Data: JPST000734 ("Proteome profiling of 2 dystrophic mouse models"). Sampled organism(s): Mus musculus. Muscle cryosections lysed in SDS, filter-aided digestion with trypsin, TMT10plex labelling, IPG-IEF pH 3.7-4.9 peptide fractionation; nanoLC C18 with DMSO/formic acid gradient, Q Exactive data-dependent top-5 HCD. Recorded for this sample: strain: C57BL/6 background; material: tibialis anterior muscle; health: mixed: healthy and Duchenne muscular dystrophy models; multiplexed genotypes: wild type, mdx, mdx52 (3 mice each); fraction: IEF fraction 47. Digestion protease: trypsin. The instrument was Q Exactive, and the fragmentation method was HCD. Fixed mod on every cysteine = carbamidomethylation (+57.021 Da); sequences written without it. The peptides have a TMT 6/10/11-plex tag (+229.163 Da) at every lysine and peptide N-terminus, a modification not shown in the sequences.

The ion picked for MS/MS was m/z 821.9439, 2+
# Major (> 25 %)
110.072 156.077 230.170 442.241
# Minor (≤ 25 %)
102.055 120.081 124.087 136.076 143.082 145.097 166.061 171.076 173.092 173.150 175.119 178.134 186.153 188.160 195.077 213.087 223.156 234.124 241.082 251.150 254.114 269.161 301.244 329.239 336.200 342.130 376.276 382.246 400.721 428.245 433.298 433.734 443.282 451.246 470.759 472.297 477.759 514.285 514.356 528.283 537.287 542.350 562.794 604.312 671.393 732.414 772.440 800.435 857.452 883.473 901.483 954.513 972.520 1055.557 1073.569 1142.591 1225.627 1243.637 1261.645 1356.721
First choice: VNVEETATSTILH [0.99]
Modified residues: only the fixed ones
Intensity explained: 72%
Source protein: Titin (Ttn, A2ASS6)
Neutral mass: 1641.873 Da
Peak identities:
102.055  imm. E
110.072  imm. H
145.097  int. TA-CO
156.077  y(1)
173.092  int. TA
230.170  whole tag
251.150  y(2)-H2O
269.161  y(2)
301.244  a(1)
329.239  b(1)
382.246  y(3)
443.282  b(2)
514.356  a(3)
542.350  b(3)
671.393  b(4)
772.440  a(5)
800.435  b(5)
883.473  b(6)-H2O
901.483  b(6)
954.513  b(7)-H2O
972.520  b(7)
1055.557  b(8)-H2O
1073.569  b(8)
1142.591  b(9)-H2O
1243.637  b(10)-H2O
1261.645  b(10)
1356.721  b(11)-H2O